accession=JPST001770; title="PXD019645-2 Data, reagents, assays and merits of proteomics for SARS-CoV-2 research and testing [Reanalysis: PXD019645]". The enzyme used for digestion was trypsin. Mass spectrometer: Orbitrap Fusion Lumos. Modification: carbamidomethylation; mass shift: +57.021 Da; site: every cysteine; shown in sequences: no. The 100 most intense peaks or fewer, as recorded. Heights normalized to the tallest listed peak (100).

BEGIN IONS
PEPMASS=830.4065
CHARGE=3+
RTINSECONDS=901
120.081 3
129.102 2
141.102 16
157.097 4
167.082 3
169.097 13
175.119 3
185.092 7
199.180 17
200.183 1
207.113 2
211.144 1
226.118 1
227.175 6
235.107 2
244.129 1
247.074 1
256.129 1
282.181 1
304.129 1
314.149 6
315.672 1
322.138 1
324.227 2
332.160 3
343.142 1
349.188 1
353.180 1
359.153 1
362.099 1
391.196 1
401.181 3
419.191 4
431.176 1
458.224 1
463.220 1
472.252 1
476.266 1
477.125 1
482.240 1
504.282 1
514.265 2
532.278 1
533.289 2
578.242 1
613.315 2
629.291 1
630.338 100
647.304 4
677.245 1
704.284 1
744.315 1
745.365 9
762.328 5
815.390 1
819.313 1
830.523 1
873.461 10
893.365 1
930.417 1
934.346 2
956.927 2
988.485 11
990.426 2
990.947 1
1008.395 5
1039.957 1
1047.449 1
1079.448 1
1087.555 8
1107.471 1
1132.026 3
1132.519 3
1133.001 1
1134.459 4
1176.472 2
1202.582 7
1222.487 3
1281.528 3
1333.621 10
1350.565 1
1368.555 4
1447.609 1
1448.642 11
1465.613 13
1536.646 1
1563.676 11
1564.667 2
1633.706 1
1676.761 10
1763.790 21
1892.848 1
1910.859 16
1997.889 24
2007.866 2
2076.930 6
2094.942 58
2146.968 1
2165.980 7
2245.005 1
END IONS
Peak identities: 175.119 y1 +R, 476.266 y4 +GML, 533.289 y5 +G, 630.338 y6 +P, 315.672 y6 2+, 745.365 y7 +D, 873.461 y8 +K, 988.485 y9 +D, 1087.555 y10 +V, 1202.582 y11 +D, 1333.621 y12 +M, 1448.642 y13 +D, 1563.676 y14 +D, 1676.761 y15 +L, 1763.790 y16 +S, 1910.859 y17 +F, 1997.889 y18 +S, 2094.942 y19 +P, 2165.980 y20 +A, 1132.026 y21 2+ +P, 227.175 b2 +LL, 324.227 b3 +P, 613.315 y6-NH3, 1892.848 y17-H2O, 2076.930 y19-H2O, 2245.005 y21-H2O, 199.180 a2, 141.102 internal-PA-CO, 157.097 internal-PS-CO, 167.082 internal-PS-H2O, 169.097 internal-PA, 185.092 internal-PS, 207.113 internal-SF-CO, 211.144 internal-LP, 235.107 internal-SF, 244.129 internal-DK, 247.074 internal-DM, 256.129 internal-APS, 282.181 internal-LPA, 304.129 internal-SFS-H2O, 314.149 internal-PSF-H2O, 322.138 internal-SFS, 332.160 internal-PSF, 343.142 internal-PGGM, 353.180 internal-PAPS, 359.153 internal-DKD, 362.099 internal-DDM, 419.191 internal-PSFS, 431.176 internal-SLDD, 458.224 internal-DVDK, 463.220 internal-FSLD, 477.125 internal-DDMD, 532.278 internal-PSFSL, 647.304 internal-PSFSLD, 120.081 immonium F, 200.183 a2 isotope, 1132.519 y21 2+ isotope, 1564.667 y14 isotope
ID: LLPAPSFSLDDMDVDKDPGGMLR, probability 0.99
Chemical formula: C108H173N27O36S2 | Theoretical neutral mass: 2488.1978 Da | Mass error: -0.1 ppm | Matched intensity: 84% | Cleavages seen: 19 of 22 | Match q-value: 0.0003 | Precursor neutral mass: 2488.198 Da | Order not fixed by the main ion series: G20-L22